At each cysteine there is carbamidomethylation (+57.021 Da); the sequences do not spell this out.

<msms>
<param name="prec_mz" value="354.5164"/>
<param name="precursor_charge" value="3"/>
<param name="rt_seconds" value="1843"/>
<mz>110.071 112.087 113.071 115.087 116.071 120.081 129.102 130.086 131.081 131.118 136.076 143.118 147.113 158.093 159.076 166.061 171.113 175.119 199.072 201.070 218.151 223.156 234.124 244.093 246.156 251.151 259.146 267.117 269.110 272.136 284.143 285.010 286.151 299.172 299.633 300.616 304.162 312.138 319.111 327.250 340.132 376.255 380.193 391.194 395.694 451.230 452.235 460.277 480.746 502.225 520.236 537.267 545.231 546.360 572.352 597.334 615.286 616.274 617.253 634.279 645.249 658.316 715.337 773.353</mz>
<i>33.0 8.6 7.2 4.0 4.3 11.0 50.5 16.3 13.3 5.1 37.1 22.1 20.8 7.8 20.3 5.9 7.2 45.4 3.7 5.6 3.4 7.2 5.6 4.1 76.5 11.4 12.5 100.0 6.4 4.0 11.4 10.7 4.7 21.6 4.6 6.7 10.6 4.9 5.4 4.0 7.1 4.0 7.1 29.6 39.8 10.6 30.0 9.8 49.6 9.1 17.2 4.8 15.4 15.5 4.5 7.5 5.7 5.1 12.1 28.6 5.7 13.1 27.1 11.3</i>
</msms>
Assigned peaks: y1 at 175.119 | y2 at 246.156 | y4(2+) at 259.146 | y7(2+) at 395.694 | y8(2+) at 452.235 | y9(2+) at 480.746 | b2 at 159.076 | y1-NH3 at 158.093 | y5-NH3 at 615.286 | y7-NH3 at 773.353 | a2 at 131.081 | imm R-NH3 at 112.087
Candidate: TGLGTDRDAR [secure]
Monoisotopic mass: 1060.5261 Da
Intensity explained: 32%
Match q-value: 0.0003
Observed mass: 1060.527 Da
Order not shown by the fragments: G4-D6, R7-D8

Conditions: Protein digestion was performed with trypsin. Instrument and fragmentation method: Orbitrap Exploris 480, HCD.